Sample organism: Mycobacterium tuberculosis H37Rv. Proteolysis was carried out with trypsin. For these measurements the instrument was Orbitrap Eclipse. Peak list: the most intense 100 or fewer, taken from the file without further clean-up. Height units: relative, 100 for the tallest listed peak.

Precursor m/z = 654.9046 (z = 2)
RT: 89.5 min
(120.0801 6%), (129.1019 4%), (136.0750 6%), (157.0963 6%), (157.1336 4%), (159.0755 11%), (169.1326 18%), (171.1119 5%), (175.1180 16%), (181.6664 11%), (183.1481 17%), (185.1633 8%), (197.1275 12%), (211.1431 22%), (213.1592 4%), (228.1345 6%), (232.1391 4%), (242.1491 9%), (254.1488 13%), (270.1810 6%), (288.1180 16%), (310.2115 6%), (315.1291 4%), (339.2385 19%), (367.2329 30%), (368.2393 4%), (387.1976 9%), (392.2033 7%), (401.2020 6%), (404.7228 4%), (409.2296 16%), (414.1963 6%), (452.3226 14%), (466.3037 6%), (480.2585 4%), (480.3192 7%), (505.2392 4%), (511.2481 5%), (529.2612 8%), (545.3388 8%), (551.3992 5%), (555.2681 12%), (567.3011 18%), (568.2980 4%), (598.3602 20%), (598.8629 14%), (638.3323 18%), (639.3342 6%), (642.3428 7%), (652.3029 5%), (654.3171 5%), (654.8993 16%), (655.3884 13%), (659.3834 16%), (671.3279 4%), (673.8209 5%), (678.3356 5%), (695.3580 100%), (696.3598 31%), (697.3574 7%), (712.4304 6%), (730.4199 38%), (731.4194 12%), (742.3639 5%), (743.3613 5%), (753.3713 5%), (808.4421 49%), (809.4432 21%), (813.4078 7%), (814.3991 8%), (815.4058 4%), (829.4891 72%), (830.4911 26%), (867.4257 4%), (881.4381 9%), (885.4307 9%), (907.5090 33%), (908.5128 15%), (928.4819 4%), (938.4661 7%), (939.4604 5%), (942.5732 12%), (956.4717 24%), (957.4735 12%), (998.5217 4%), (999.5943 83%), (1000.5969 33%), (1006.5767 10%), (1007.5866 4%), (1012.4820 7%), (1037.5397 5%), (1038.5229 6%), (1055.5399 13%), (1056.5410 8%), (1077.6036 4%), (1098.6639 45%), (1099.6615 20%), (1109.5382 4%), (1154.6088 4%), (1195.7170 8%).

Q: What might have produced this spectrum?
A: LPVGIVANGVLTR
ID confidence: 99%

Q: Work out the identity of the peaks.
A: 175.1180 is y1 | 183.1481 is a2 | 211.1431 is b2 | 254.1488 is internal PVG | 270.1810 is internal VGI | 310.2115 is b3 | 339.2385 is a4 | 367.2329 is b4 | 368.2393 is b4 13C | 452.3226 is a5 | 466.3037 is internal PVGIV | 480.3192 is b5 | 545.3388 is y5 | 598.3602 is y12^2+ | 598.8629 is y12^2+ 13C | 654.8993 is prec^2+ | 659.3834 is y6 | 730.4199 is y7 | 731.4194 is y7 13C | 829.4891 is y8 | 830.4911 is y8 13C | 942.5732 is y9 | 999.5943 is y10 | 1000.5969 is y10 13C | 1098.6639 is y11 | 1099.6615 is y11 13C | 1195.7170 is y12
Probably co-isolated: TGELQIGDAAVVIGASAPHR/3 at m/z 654.69, with 159.0755 is b2 | 288.1180 is b3 | 401.2020 is b4 | 409.2296 is y3 | 529.2612 is b5 | 567.3011 is y5 | 638.3323 is y6 | 642.3428 is b6 | 695.3580 is y7 | 808.4421 is y8 | 814.3991 is b8 | 885.4307 is b9 | 907.5090 is y9 | 956.4717 is b10 | 1006.5767 is y10 | 1055.5399 is b11 | 1154.6088 is b12